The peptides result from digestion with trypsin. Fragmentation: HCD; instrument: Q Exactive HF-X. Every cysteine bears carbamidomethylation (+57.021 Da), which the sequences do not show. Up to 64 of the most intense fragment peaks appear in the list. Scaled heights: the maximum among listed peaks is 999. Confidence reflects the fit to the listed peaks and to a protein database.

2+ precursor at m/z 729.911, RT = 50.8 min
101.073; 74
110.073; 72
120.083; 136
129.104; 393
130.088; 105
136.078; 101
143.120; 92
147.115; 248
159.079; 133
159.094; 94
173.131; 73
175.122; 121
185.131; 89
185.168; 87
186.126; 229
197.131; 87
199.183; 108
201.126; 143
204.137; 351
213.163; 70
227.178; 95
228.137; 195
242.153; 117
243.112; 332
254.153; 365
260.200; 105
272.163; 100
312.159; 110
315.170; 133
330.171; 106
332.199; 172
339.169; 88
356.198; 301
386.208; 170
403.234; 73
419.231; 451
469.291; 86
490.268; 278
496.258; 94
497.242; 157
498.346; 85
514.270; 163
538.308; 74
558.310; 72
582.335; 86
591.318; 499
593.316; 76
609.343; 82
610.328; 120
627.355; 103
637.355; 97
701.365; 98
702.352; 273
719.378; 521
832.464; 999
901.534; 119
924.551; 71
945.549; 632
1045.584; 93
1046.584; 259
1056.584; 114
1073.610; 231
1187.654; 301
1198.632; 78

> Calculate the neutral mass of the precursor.
1457.807 Da, found by subtracting 1.00728 from the m/z and multiplying the difference by 2.

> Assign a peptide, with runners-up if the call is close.
ASINQLLQTASQGK, almost certain

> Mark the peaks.
147.115 = y1, 204.137 = y2, 332.199 = y3, 419.231 = y4, 490.268 = y5, 591.318 = y6, 719.378 = y7, 832.464 = y8, 945.549 = y9, 1073.610 = y10, 1187.654 = y11, 159.079 = b2, 272.163 = b3, 386.208 = b4, 514.270 = b5, 627.355 = b6, 129.104 = y1-H2O, 130.088 = y1-NH3, 186.126 = y2-H2O, 315.170 = y3-NH3, 701.365 = y7-H2O, 702.352 = y7-NH3, 1056.584 = y10-NH3, 254.153 = b3-H2O, 496.258 = b5-H2O, 497.242 = b5-NH3, 609.343 = b6-H2O, 610.328 = b6-NH3, 173.131 = int. SI-CO, 199.183 = int. LL-CO, 201.126 = int. SI, 227.178 = int. LL, 228.137 = int. IN, 242.153 = int. QL, 243.112 = int. NQ, 356.198 = int. INQ, 101.073 = immonium Q

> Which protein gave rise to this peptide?
tRNA modification GTPase MnmE (mnmE, A0AAW9K8V3, Carnobacterium maltaromaticum), residues 206 to 219.

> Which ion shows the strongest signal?
The peak at m/z 832.464 is y8: the last 8 residues (LQTASQGK), charge 1+.

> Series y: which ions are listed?
y1, y2, y3, y4, y5, y6, y7, y8, y9, y10 and y11.